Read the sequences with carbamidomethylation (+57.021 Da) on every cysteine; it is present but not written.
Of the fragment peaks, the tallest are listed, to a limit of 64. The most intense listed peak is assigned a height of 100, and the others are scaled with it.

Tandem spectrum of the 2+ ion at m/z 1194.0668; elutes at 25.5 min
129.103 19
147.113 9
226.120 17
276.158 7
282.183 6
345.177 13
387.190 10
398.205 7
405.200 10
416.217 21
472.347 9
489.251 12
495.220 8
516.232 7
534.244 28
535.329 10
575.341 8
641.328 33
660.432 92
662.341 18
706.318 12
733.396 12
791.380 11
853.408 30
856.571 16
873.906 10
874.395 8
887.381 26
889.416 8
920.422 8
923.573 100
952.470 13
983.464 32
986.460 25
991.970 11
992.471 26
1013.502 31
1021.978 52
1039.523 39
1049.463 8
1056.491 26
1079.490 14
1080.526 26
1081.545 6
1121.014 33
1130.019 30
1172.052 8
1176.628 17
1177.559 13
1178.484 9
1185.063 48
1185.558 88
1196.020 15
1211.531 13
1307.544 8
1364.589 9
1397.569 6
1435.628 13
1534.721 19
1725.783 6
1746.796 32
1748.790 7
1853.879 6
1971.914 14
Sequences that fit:
1. KTDAPQPDVKEEEEEKEEEK 99%
Elemental formula: C99H159N25O43
Calculated mass: 2386.1024 Da
Matched intensity: 59%
Taxon: Homo sapiens
Matched peaks:
129.103 19 y1-H2O
147.113 9 y1
226.120 17 internal PQ
276.158 7 y2
282.183 6 n/a
345.177 13 b3
387.190 10 y3-H2O
398.205 7 b4-H2O
405.200 10 y3
416.217 21 b4
472.347 9 n/a
489.251 12 n/a
495.220 8 n/a
516.232 7 y4-H2O
534.244 28 y4
535.329 10 n/a
575.341 8 n/a
641.328 33 b6
660.432 92 n/a
662.341 18 y5
706.318 12 n/a
733.396 12 n/a
791.380 11 y6
853.408 30 b8
856.571 16 n/a
873.906 10 y14^2+
874.395 8 n/a
887.381 26 n/a
889.416 8 n/a
920.422 8 y7
923.573 100 n/a
952.470 13 b9
983.464 32 b17-NH3^2+
986.460 25 y16^2+
991.970 11 b17^2+
992.471 26 b17^2+ isotope
1013.502 31 n/a
1021.978 52 y17^2+
1039.523 39 n/a
1049.463 8 y8
1056.491 26 b18^2+
1079.490 14 y18^2+
1080.526 26 n/a
1081.545 6 n/a
1121.014 33 b19^2+
1130.019 30 y19^2+
1172.052 8 n/a
1176.628 17 n/a
1177.559 13 n/a
1178.484 9 n/a
1185.063 48 p-H2O^2+
1185.558 88 p-NH3^2+
1196.020 15 n/a
1211.531 13 n/a
1307.544 8 y10
1364.589 9 n/a
1397.569 6 n/a
1435.628 13 y11
1534.721 19 y12
1725.783 6 b15
1746.796 32 y14
1748.790 7 n/a
1853.879 6 b16
1971.914 14 y16

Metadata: Material from Homo sapiens was analysed. Digestion enzyme: trypsin. The technique used to fragment the peptides was HCD.